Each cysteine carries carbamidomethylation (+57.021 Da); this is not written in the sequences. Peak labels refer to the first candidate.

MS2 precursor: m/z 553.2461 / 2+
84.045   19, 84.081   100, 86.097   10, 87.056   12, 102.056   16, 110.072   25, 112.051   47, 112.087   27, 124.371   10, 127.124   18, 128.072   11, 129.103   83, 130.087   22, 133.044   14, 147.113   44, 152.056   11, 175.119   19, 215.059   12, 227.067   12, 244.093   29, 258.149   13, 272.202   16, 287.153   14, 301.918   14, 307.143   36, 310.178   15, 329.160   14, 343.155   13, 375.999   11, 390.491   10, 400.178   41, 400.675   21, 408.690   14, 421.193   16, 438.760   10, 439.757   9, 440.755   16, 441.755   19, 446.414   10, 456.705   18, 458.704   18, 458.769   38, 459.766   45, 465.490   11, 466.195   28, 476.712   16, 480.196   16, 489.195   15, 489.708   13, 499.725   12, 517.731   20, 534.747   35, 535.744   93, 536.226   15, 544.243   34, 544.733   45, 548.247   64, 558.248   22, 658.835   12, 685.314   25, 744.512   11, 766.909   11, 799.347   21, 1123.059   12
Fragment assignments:
ion	m/z
y1 +K	147.11
y2 +C	307.14
y3 +N	421.19
y4 +H	558.25
b4	548.25
b5 +H	685.31
b5^2+	343.16
b6 +N	799.35
b6^2+	400.18
b7^2+ +C	480.20
y1-18	129.10
y1-17	130.09
b2-17	287.15
precursor-18^2+	544.24
precursor-17^2+	544.73
E-18 immonium	84.05
K-17 immonium	84.08
N immonium	87.06
E immonium	102.06
H immonium	110.07
R-17 immonium	112.09
C(cam) immonium	133.04
Interpretation: FREDHNCK (confidence 95%)
PTMs: only the fixed ones; Elemental formula: C45H68N16O15S; Calculated monoisotopic mass: 1104.4771 Da; Mass error: +0.5 ppm; Matched intensity: 47%; Protein match: N-acetylgalactosaminyltransferase 7 (GALNT7, Q86SF2); Protein's organism: Homo sapiens; Measured neutral mass: 1104.478 Da

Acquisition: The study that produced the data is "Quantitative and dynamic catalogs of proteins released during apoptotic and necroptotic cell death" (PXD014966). The material is from Homo sapiens. For digestion, trypsin was used. For these spectra the fragmentation method was HCD.